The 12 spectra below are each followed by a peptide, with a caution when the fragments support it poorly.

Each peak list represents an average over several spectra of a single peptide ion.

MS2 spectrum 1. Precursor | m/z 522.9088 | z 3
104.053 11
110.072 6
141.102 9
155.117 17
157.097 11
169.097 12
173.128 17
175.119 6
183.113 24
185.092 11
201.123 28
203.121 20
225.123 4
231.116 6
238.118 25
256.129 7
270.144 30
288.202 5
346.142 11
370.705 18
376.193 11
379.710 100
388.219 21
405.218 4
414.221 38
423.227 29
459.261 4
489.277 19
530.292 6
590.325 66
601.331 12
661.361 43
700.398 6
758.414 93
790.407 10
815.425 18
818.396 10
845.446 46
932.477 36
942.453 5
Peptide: MNEHHQPFEEIR, probability 90%
Interpreted peaks:
mz,ion
104.05,M immonium
110.07,H immonium
175.12,y1
288.20,y2
790.41,y6

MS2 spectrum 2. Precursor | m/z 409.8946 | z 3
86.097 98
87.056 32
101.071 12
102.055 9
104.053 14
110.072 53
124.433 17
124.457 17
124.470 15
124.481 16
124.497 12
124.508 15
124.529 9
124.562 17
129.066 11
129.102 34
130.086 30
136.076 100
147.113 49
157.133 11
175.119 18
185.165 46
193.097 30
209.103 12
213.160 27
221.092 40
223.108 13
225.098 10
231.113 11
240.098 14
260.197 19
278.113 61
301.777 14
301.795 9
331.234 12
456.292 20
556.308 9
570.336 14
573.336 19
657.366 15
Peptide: LVEQNANQALK, probability 99%
Interpreted peaks:
mz,ion
86.10,L/I immonium
87.06,N immonium
101.07,Q immonium
102.06,E immonium
129.10,y1-H2O
130.09,y1-NH3
147.11,y1
185.17,a2
213.16,b2
260.20,y2
331.23,y3
556.31,y5-NH3
573.34,y5

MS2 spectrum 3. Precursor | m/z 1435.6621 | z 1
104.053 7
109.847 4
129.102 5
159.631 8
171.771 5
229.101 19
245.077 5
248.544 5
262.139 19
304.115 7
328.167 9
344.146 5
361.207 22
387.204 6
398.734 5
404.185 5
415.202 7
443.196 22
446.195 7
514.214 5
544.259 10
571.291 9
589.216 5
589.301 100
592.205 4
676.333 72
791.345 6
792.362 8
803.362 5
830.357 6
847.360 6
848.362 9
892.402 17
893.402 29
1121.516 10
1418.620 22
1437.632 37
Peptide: LSDEVTDSPMVDK, probability 99%
Interpreted peaks:
mz,ion
104.05,M immonium
129.10,y1-H2O
229.10,int(PM)
245.08,int(DE)
262.14,y2
304.12,int(TDS)
328.17,int(PMV)
344.15,int(DEV)
361.21,y3
415.20,int(SPMV)
443.20,int(PMVD)
544.26,b5
589.30,y5
676.33,y6
791.35,y7
847.36,b8
892.40,y8
1418.62,p-NH3

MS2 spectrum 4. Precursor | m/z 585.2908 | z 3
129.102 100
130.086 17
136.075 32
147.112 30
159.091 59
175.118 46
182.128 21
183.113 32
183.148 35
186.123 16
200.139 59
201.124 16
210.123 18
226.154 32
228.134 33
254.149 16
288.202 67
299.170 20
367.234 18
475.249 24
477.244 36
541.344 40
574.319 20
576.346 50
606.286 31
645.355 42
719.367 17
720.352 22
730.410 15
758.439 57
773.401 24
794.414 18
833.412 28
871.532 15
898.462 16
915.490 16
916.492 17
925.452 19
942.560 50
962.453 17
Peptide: MKYQQLENLESGWK, probability 90%
Interpreted peaks:
mz,ion
129.10,y1-H2O
130.09,y1-NH3
136.08,Y immonium
147.11,y1
159.09,W immonium
477.24,y4
606.29,y5
719.37,y6
833.41,y7
962.45,y8

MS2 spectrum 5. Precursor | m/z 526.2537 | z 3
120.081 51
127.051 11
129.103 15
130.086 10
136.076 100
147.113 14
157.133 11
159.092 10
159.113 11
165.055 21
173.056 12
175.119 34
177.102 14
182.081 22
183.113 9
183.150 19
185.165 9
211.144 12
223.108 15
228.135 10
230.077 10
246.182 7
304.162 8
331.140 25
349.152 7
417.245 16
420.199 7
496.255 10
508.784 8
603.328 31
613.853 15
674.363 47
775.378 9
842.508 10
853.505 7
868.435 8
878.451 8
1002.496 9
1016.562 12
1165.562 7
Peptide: LNPTHPNIDYVMY, probability 90%
Interpreted peaks:
mz,ion
136.08,Y immonium
182.08,y1
228.14,b2
1002.50,b9
1165.56,b10

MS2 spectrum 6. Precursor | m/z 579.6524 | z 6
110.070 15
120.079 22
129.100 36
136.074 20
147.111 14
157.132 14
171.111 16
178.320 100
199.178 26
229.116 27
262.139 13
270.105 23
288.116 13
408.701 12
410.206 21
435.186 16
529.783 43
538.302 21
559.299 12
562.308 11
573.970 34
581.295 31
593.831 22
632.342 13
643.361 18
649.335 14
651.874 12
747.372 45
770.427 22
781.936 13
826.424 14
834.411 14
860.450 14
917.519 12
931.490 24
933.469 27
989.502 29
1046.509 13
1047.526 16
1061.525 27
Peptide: LSHMRPLRGDRLMIISNGAAPAALALDALWSR, probability 60%
Interpreted peaks:
mz,ion
110.07,H immonium
593.83,y11++
632.34,y5
747.37,y6
860.45,y7
931.49,y8

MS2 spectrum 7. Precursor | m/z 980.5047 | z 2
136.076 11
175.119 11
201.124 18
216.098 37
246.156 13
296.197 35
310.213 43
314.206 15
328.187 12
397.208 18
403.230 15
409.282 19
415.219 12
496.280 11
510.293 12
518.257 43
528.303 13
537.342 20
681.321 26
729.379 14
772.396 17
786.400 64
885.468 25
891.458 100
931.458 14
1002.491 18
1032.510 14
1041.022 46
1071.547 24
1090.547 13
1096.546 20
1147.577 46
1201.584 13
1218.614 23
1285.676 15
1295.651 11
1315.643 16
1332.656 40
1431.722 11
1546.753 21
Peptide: LSIVDVN(deam)AGAQPLYN(deam)QQK, probability 99%
Interpreted peaks:
mz,ion
136.08,Y immonium
201.12,b2
296.20,b3-H2O
314.21,b3
328.19,int(IVD)
403.23,y3
415.22,int(SIVD)
510.29,b5-H2O
518.26,y4
528.30,b5
681.32,y5
891.46,y7
1002.49,y8-NH3
1090.55,y9
1147.58,y10
1201.58,y11-NH3
1218.61,y11

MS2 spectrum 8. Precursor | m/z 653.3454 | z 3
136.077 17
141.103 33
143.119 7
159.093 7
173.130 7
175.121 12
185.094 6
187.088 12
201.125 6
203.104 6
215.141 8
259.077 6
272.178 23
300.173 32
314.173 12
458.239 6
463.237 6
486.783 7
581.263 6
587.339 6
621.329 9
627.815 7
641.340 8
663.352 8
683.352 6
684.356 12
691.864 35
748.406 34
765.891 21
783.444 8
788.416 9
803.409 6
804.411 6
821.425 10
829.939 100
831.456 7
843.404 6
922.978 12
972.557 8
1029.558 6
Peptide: LWYIGPMFRHERPQK, probability 90%
Interpreted peaks:
mz,ion
136.08,Y immonium
159.09,W immonium
272.18,a2
300.17,b2
463.24,b3
663.35,y10++
683.35,y11-NH3++
691.86,y11++
748.41,y12++
821.43,y13-NH3++
829.94,y13++
922.98,y14++

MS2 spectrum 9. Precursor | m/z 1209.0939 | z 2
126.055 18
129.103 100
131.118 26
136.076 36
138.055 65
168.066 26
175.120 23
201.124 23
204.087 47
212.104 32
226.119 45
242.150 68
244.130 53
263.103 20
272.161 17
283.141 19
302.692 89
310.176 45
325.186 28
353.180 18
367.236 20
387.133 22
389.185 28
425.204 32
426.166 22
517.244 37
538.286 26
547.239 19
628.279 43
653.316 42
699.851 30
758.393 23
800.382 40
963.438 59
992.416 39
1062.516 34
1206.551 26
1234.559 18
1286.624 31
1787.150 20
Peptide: LQM(ox)QQLQQNNIVYFDLDKY, probability 99%
Interpreted peaks:
mz,ion
136.08,Y immonium
242.15,b2
310.18,y2
325.19,b3-CH4SO
389.19,b3
425.20,y3
426.17,int(YFD)
517.24,b4
538.29,y4
628.28,b5-NH3
653.32,y5
758.39,b6
800.38,y6
963.44,y7
1062.52,y8

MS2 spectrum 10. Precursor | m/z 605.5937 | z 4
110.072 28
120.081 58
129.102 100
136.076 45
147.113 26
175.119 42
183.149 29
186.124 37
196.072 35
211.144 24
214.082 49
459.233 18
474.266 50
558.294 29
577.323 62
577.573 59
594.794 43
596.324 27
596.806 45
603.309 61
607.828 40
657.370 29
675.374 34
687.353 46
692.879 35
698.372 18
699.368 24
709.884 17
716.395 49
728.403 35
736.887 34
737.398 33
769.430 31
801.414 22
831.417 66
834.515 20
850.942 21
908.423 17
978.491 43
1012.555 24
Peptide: LPGKPLLDIVGKPM(ox)IQHVYER, probability 99%
Interpreted peaks:
mz,ion
110.07,H immonium
136.08,Y immonium
175.12,y1
183.15,a2
211.14,b2
577.32,y20++++
577.57,y20++++ isotope
594.79,y9++
675.37,y17+++
687.35,y11++
736.89,y12++
737.40,y12++ isotope
769.43,y20+++
831.42,y6
834.52,b8
850.94,y14++
1012.56,y17++

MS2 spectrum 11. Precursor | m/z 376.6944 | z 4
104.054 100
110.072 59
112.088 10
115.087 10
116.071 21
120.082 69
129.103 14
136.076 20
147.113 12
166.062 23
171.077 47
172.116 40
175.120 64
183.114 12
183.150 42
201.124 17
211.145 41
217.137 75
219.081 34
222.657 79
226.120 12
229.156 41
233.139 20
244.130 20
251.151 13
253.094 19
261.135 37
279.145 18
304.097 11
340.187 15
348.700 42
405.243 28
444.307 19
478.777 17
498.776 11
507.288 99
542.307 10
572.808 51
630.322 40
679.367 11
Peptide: MLDMGFIHDIRR, probability 99%
Interpreted peaks:
mz,ion
104.05,M immonium
110.07,H immonium
112.09,R-NH3 immonium
120.08,F immonium
175.12,y1
217.14,a2
222.66,y3++
251.15,int(IH)
253.09,int(HD)
304.10,int(DMG)
340.19,y5-NH3++
348.70,y5++
405.24,y6++
444.31,y3
478.78,y7++
498.78,y8-NH3++
507.29,y8++
542.31,y4-NH3
572.81,y9++
630.32,y10++
679.37,y5-NH3

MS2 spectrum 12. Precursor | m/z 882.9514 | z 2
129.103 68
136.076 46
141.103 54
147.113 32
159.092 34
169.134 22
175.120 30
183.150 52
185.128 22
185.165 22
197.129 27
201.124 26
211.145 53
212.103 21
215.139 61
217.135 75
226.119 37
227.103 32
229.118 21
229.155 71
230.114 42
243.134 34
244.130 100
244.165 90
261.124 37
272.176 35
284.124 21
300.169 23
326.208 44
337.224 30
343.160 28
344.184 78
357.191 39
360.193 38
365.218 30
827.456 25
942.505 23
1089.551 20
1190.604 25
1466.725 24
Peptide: LWGAFTFDGALQVDPK, probability 99%
Interpreted peaks:
mz,ion
129.10,y1-H2O
147.11,y1
159.09,W immonium
244.17,y2
272.18,a2
300.17,b2
343.16,int(QVD)
357.19,b3
827.46,y8
1089.55,y10
1190.60,y11

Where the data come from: The sample material stems from Escherichia coli. The peptide ions were fragmented by HCD.